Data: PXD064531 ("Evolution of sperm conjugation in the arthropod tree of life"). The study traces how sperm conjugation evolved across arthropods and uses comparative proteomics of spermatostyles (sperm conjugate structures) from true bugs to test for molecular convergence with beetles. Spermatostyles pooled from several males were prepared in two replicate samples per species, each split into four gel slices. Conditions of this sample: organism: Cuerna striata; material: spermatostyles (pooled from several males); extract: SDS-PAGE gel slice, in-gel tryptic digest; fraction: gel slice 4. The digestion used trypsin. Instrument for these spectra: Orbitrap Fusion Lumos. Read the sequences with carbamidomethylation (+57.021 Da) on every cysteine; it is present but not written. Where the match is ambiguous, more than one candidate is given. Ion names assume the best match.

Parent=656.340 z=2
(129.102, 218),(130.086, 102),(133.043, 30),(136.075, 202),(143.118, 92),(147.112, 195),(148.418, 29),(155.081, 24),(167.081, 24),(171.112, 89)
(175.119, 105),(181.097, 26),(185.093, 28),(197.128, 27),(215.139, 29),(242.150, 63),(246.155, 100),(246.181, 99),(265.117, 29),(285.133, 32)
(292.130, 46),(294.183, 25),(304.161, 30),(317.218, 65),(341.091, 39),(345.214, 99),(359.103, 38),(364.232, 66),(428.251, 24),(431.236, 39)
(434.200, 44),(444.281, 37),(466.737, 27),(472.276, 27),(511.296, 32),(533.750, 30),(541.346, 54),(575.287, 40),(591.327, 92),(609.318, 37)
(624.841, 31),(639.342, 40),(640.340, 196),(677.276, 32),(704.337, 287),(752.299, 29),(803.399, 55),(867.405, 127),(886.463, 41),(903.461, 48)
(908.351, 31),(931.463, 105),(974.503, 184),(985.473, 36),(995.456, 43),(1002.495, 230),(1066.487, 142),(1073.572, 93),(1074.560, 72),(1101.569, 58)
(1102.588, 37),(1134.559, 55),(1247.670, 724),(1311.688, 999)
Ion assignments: {"y1-H2O": 129.102, "y1-NH3": 130.086, "Imm-Y": 136.075, "y1": 147.112, "y2": 246.181, "y3": 317.218, "y4-NH3": 428.251, "b7^2+": 434.200, "b5-CH4SO": 511.296, "b9^2+": 533.750, "b5": 575.287, "b6-CH4SO": 640.340, "b6": 704.337, "b7-CH4SO": 803.399, "b7": 867.405, "b8-CH4SO": 931.463, "b8": 995.456, "b9-CH4SO": 1002.495, "b9": 1066.487, "b10-CH4SO": 1101.569}
Candidate: RM(+15.99)GLTEYQAVK, 0.99
PTMs: oxidation on M2
Intensity explained: 37%
From protein: arginine kinase (g.35283, A0A1B6EIN3)
Measured neutral mass: 1310.665 Da
Order not shown by the fragments: R1-T5